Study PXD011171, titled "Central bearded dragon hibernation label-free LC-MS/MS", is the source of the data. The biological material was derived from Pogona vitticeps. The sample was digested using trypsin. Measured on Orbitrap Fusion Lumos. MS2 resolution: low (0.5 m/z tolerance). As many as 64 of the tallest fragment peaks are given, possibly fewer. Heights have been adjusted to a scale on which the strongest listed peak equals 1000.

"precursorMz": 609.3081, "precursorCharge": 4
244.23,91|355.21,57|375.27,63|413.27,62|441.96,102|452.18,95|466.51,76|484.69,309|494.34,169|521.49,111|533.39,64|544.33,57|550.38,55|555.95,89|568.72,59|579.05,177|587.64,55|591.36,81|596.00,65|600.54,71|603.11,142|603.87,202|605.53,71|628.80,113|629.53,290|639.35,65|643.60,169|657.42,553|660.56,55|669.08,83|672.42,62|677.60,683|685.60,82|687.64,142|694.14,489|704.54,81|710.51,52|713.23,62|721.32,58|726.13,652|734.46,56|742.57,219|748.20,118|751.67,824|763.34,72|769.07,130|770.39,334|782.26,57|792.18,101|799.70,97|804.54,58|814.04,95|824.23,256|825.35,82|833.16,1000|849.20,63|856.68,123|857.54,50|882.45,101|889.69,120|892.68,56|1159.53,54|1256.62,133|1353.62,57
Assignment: HIDGAYIYDTEDQVGRAVRQK 50%; else HIDGAYLYDTEDQVGRAVRQK 50%
Measured neutral mass: 2433.203 Da
Fragment matches (top candidate):
mz,ion
413.27,y3-H2O
494.34,b5
521.49,y9^2
555.95,y14^3
579.05,y10^2
639.35,b6-H2O
643.60,y11^2
657.42,b6
669.08,b18^3
694.14,y12^2
742.57,y13-H2O^2 or a7
751.67,y13^2
770.39,b7
824.23,y14-H2O^2
833.16,y14^2
889.69,y15^2